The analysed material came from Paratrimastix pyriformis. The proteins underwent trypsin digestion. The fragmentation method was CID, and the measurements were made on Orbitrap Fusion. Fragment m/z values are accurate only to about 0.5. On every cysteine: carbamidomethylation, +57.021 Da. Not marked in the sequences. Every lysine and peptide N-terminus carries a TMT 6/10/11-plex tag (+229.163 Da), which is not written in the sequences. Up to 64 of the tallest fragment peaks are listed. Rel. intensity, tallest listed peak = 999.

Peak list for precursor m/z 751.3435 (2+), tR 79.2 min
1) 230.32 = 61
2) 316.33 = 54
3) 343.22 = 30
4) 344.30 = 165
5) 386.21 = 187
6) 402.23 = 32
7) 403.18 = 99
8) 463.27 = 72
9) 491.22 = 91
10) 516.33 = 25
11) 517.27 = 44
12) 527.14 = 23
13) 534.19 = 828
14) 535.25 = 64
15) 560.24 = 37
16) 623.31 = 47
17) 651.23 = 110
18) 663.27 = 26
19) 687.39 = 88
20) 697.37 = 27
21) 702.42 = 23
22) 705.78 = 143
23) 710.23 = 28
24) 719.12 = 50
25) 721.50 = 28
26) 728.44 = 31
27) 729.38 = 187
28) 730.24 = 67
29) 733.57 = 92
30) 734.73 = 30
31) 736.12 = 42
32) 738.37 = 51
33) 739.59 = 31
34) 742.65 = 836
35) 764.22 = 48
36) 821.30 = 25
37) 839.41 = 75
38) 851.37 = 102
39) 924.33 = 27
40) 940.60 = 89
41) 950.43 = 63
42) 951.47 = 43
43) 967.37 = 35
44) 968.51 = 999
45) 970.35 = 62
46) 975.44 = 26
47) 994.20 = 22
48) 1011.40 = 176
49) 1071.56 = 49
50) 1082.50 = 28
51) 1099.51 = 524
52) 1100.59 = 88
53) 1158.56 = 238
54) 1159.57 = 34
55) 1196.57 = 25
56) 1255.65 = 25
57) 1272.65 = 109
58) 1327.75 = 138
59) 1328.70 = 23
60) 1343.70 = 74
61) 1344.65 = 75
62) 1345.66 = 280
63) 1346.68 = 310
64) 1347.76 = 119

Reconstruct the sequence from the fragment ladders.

Precursor m/z 751.3435 at 2+ works out to 1500.672 Da neutral mass.

y series, C-terminal end first, starting from the mass of water plus a proton (19.018):
y(n) 403.18: +384.16 = a gap (residues unknown)
y(n) 534.19: +131.01 = M
y(n) 663.27: +129.08 = E
y(n) 764.22: +100.95 = T
y(n) 851.37: +87.15 = S
y(n) 1011.40: +160.03 = C(+57.02)
y(n) 1158.56: +147.16 = F
Last y ion to whole peptide (MH+): 343.12 = N with the terminal +229.16

For the b series, read from the N-terminus and start from a proton (1.007):
b1 344.30: +343.29 = N with the terminal +229.16
b2 491.22: +146.92 = F
b3 651.23: +160.01 = C(+57.02)
b4 738.37: +87.14 = S
b5 839.41: +101.04 = T
b6 968.51: +129.10 = E
b7 1099.51: +131.00 = M
b8 1196.57: +97.06 = P
b9 1327.75: +131.18 = M
Delta (MH+ - H2O - last b): 155.92 = R

The peptide comes out as NFCSTEMPMR, calculated mass 1500.673 Da.

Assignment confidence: firm, 99%
Peak identities:
a1: 316.33
b1: 344.30
y3-NH3: 386.21
y3: 403.18
a2: 463.27
b2: 491.22
y4-H2O: 516.33
y4-NH3: 517.27
y4: 534.19
y4 iso1: 535.25
a3: 623.31
b3: 651.23
y5: 663.27
a4: 710.23
b4-NH3: 721.50
b4: 738.37
precursor-H2O++: 742.65
y6: 764.22
b5-H2O: 821.30
b5: 839.41
y7: 851.37
b6-H2O: 950.43
b6: 968.51
y8: 1011.40
a7: 1071.56
b7-NH3: 1082.50
b7: 1099.51
b7 iso1: 1100.59
y9: 1158.56
y9 iso1: 1159.57
b8: 1196.57
b9: 1327.75
b9 iso1: 1328.70